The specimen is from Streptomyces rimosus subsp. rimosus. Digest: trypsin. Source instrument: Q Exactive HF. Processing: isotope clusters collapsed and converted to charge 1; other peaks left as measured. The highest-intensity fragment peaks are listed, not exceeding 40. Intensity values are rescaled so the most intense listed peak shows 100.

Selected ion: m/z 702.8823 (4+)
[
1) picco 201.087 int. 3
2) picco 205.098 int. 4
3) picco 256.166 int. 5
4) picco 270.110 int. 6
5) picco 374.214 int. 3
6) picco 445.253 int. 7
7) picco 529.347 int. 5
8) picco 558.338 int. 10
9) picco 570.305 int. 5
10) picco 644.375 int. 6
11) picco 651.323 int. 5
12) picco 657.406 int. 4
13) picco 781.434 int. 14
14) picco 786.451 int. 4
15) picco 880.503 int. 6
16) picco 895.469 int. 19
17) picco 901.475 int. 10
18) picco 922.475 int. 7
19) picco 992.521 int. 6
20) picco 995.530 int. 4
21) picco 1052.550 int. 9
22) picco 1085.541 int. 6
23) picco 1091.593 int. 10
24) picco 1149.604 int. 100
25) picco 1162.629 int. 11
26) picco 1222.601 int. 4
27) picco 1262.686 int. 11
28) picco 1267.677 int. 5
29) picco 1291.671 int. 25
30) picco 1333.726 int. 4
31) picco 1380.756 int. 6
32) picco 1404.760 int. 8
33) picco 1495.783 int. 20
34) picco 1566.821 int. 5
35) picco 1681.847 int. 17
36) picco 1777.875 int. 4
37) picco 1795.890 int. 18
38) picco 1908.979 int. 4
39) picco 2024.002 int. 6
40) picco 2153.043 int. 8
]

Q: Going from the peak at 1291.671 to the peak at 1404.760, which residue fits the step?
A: gap=113.089; residue=leucine or isoleucine (L/I); residue mass=113.084

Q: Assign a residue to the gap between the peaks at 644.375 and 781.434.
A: The spacing comes out at 137.059. That corresponds to histidine (H), residue mass 137.059.

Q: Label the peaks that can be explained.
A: 529.347: y5, 644.375: y6 +D, 781.434: y7 +H, 880.503: y8 +V, 995.530: y9 +D, 1052.550: y10 +G, 1149.604: y11 +P, 1262.686: y12 +L, 1333.726: y13 +A, 570.305: b5, 895.469: b8 +PEV, 992.521: b9 +P, 1091.593: b10 +V, 1162.629: b11 +A, 1291.671: b12 +E, 1404.760: b13 +I, 201.087: int. AE, 256.166: int. IAA, 270.110: int. PGD

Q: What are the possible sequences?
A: FTALHPEVPVAEIAALPGDVHDLAGLR
Reliability: 99%
Next best: none found

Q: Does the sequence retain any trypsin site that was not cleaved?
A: None present.

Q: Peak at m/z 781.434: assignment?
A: Ion: y7. m/z: 781.434. Corresponds to the last 7 residues (HDLAGLR), charge 1+.

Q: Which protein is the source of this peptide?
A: Arsenical pump-driving ATPase (arsA2, A0ABY3Z231), residues 413 to 439.